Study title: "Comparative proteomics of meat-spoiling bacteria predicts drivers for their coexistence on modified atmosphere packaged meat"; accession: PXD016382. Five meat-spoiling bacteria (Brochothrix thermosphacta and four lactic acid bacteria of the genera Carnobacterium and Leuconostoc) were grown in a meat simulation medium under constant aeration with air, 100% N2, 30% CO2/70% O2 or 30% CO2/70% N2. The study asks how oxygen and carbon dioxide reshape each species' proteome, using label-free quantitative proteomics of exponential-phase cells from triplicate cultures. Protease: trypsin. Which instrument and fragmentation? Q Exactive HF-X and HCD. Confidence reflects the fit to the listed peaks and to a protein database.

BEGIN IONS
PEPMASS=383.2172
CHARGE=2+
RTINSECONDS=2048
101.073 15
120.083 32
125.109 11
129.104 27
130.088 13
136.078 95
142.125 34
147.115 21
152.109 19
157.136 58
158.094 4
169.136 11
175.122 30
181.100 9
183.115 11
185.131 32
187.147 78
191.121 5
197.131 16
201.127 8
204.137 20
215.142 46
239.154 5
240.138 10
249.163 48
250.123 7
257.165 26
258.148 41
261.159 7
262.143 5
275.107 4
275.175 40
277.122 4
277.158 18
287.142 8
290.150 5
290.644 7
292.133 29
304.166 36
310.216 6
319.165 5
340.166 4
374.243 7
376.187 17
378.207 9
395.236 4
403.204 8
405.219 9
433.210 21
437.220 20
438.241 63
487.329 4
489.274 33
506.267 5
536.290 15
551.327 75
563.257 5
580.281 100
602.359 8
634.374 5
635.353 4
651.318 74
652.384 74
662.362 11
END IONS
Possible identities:
- YLIGN[Deamidated]GK (high)
PTMs: deamidation on N5
Molecular formula: C35H56N8O11
Calculated mass: 764.4069 Da
Precursor error: +17.0 ppm
Bonds covered: 6 of 6
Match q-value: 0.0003
Stretches of unproven order: none
Ions assigned: 129.104 = y1-18; 130.088 = y1-17; 136.078 = imm(Y); 147.115 = y1; 204.137 = y2; 249.163 = a2; 277.158 = b2; 319.165 = y3; 376.187 = y4; 489.274 = y5; 602.359 = y6